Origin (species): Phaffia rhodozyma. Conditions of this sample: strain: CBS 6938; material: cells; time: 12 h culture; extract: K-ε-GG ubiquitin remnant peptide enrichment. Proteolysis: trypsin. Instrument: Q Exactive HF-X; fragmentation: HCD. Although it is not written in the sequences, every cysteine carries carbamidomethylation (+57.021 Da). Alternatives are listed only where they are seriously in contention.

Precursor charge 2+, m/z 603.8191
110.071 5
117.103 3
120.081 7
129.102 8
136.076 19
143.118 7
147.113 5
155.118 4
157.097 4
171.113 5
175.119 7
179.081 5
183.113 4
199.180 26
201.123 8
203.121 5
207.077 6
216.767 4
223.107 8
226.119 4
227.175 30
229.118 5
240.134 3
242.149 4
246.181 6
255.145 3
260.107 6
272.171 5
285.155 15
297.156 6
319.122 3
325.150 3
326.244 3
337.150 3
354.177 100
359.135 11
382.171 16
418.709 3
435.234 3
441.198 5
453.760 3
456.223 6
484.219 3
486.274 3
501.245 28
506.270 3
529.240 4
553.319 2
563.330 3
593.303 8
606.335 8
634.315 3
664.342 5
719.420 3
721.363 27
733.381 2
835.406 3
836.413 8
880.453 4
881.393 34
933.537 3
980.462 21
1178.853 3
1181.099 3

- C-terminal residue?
  Arginine [R].

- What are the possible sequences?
  LLVCGASAYPR (99%)

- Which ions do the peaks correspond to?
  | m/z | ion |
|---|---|
| 136.076 | Imm-Y |
| 175.119 | y1 |
| 199.180 | a2 |
| 227.175 | b2 |
| 255.145 | y2-NH3 |
| 272.171 | y2 |
| 297.156 | y5(2+) |
| 326.244 | b3 |
| 435.234 | y3 |
| 441.198 | y8(2+) |
| 486.274 | b4 |
| 506.270 | y4 |
| 593.303 | y5 |
| 664.342 | y6 |
| 721.363 | y7 |
| 881.393 | y8 |
| 980.462 | y9 |

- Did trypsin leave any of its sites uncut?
  The peptide contains none.